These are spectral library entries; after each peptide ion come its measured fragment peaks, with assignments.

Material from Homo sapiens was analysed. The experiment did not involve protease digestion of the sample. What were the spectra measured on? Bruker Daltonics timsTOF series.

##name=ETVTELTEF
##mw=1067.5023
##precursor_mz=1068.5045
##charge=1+
No.|m/z|Intensität (%)|Zuordnung
1|231.09|12|b2
2|326.16|10|int TEL-H2O
3|330.16|11|b3
4|344.18|14|int TEL
5|395.19|13|
6|396.18|19|y3
7|413.20|31|b4-H2O
8|425.16|14|
9|427.21|11|
10|431.21|25|b4
11|437.20|12|
12|441.19|9|
13|443.18|15|
14|473.22|19|int ELTE
15|491.24|11|y4-H2O
16|497.23|11|
17|509.25|15|y4
18|514.25|19|
19|524.23|53|
20|526.28|24|
21|542.24|90|b5-H2O
22|544.29|22|
23|546.28|13|
24|548.25|14|
25|555.23|14|
26|556.25|33|
27|560.25|59|b5
28|572.28|11|
29|574.27|31|
30|602.28|10|
31|609.31|21|
32|612.27|10|
33|616.28|10|
34|625.28|15|
35|627.33|20|
36|628.32|10|
37|637.32|40|
38|643.28|26|
39|645.34|40|a6
40|655.32|100|b6-H2O
41|657.31|12|
42|669.28|9|
43|670.29|16|
44|673.33|75|b6
45|704.31|9|
46|712.35|14|
47|721.33|19|y6-H2O
48|729.36|16|
49|738.36|22|
50|739.36|40|y6
51|746.38|14|a7
52|754.32|29|
53|756.37|85|b7-H2O
54|772.32|10|
55|774.37|54|b7
56|784.37|10|
57|849.41|12|
58|868.40|29|
59|885.41|55|b8-H2O
60|903.43|31|b8
61|982.45|25|
62|1024.42|15|
63|1051.50|17|prec-NH3
64|1070.52|11|
How sure: confident

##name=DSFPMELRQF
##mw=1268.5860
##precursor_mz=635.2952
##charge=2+
No.|m/z|Intensität (%)|Zuordnung
1|332.12|2|b3-H2O
2|358.13|1|
3|447.18|1|b4
4|450.24|3|y3
5|452.25|2|
6|563.33|10|y4
7|607.24|2|
8|627.32|2|int PMELR
9|675.35|2|y5-NH3
10|692.36|19|y5
11|755.38|2|int PMELRQ
12|773.39|2|
13|800.38|2|
14|823.41|20|y6
15|874.45|1|
16|903.44|2|y7-NH3
17|920.46|100|y7
18|922.46|2|
19|976.45|1|b8
20|1026.48|6|
21|1067.53|15|y8
22|1233.56|1|
How sure: confident

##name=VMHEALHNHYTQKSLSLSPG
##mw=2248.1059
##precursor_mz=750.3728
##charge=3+
No.|m/z|Intensität (%)|Zuordnung
1|260.12|2|y3
2|368.17|2|b3
3|497.22|2|b4
4|521.23|1|
5|606.98|1|
6|616.36|1|
7|616.79|3|b10^2
8|626.64|2|
9|632.76|1|
10|633.63|3|
11|666.33|2|
12|668.80|2|
13|688.01|2|
14|693.01|4|
15|725.69|2|
16|726.38|2|
17|745.03|4|
18|818.37|2|b7
19|830.40|1|b14-NH3^2
20|839.40|4|
21|841.90|2|
22|876.96|2|y16^2
23|880.43|1|
24|887.92|2|
25|895.44|1|b15^2
26|915.47|2|
27|923.96|2|
28|930.46|2|b16-NH3^2
29|932.43|2|b8
30|939.44|2|
31|942.47|2|
32|964.00|2|
33|986.99|2|b17-NH3^2
34|1008.55|2|
35|1011.50|1|
36|1017.56|3|y10
37|1031.01|2|
38|1040.02|3|
39|1069.51|2|b9
40|1204.55|2|
41|1461.66|4|b12
42|1498.35|3|
43|1590.74|2|
44|1622.79|2|
45|1641.75|1|
46|1751.90|1|
47|1878.91|2|
48|1881.93|6|y17
49|1945.93|7|
50|1962.99|4|
51|1964.93|6|
52|1990.00|16|b17
53|2018.98|16|y18
54|2031.00|2|
55|2041.97|3|
56|2048.01|7|
57|2059.01|20|b18-H2O
58|2062.00|6|
59|2077.02|66|b18
60|2156.12|4|b19-H2O
61|2231.09|3|
62|2249.10|100|prec
63|2251.10|26|
64|2255.26|4|
How sure: confident

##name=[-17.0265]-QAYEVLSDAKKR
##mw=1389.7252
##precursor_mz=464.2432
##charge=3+
No.|m/z|Intensität (%)|Zuordnung
1|265.11|3|int YE-CO
2|293.11|5|int YE
3|303.21|3|y2
4|318.14|6|a3
5|324.18|2|
6|341.15|4|
7|343.70|2|y6-H2O^2
8|346.14|3|b3
9|357.14|3|
10|378.20|3|
11|387.18|2|int LSDA
12|393.19|4|
13|397.55|4|
14|400.22|5|
15|404.22|3|
16|423.65|3|
17|431.30|7|y3
18|434.88|2|
19|444.98|2|
20|447.18|6|a4
21|475.18|6|b4
22|479.23|3|
23|498.14|4|
24|502.34|18|y4
25|524.30|3|
26|528.29|3|
27|529.82|3|
28|542.30|4|
29|544.24|4|
30|555.11|3|
31|567.26|4|
32|574.27|11|
33|576.78|2|
34|580.23|2|
35|602.24|3|
36|613.32|4|
37|617.37|25|y5
38|631.34|2|y11-H2O^2
39|643.31|2|
40|651.31|4|
41|657.21|2|
42|670.34|3|
43|686.39|3|y6-H2O
44|704.40|100|y6
45|710.89|2|
46|729.37|2|
47|743.94|2|
48|745.32|3|
49|759.42|2|
50|767.37|4|
51|814.39|2|
52|817.49|78|y7
53|829.34|5|
54|857.42|7|
55|873.47|2|
56|874.47|5|
57|916.55|45|y8
58|1027.58|71|y9-H2O
59|1045.59|52|y9
60|1172.65|6|
61|1208.66|12|y10
62|1292.66|4|
63|1319.63|15|
64|2295.90|3|
How sure: confident

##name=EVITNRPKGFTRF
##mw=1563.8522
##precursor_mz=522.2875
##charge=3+
No.|m/z|Intensität (%)|Zuordnung
1|274.18|1|
2|296.19|1|
3|408.56|2|y10^3
4|426.73|1|y7^2
5|479.29|2|
6|480.26|1|
7|488.77|2|
8|496.29|1|int NRPK
9|500.27|1|
10|507.15|2|
11|530.28|2|
12|553.79|1|
13|562.31|1|
14|574.79|1|
15|590.31|2|
16|597.32|2|
17|603.31|2|y10-H2O^2
18|612.83|5|
19|619.34|3|
20|627.32|3|y5
21|628.34|4|
22|646.87|4|
23|659.87|3|y11-H2O^2
24|662.44|1|
25|669.88|2|
26|674.36|2|
27|679.38|3|
28|687.35|1|
29|689.91|1|
30|705.30|1|
31|710.40|2|
32|744.37|4|
33|804.36|2|
34|838.37|2|
35|852.47|5|y7
36|857.47|1|
37|885.51|1|
38|920.53|1|b8-H2O
39|928.53|1|
40|965.48|2|
41|1008.55|5|y8
42|1045.94|1|
43|1076.58|8|
44|1122.60|15|y9
45|1124.61|4|b10-H2O
46|1171.65|2|
47|1189.67|7|
48|1206.62|7|y10-NH3
49|1223.66|69|y10
50|1319.72|5|y11-NH3
51|1336.74|100|y11
52|1356.75|5|
53|1410.79|2|
54|1435.80|7|y12
55|1451.79|2|
56|1469.83|3|
57|1546.83|25|
58|1564.79|9|
59|1585.85|4|
60|1655.89|10|
61|1857.01|4|
62|1927.02|3|
How sure: confident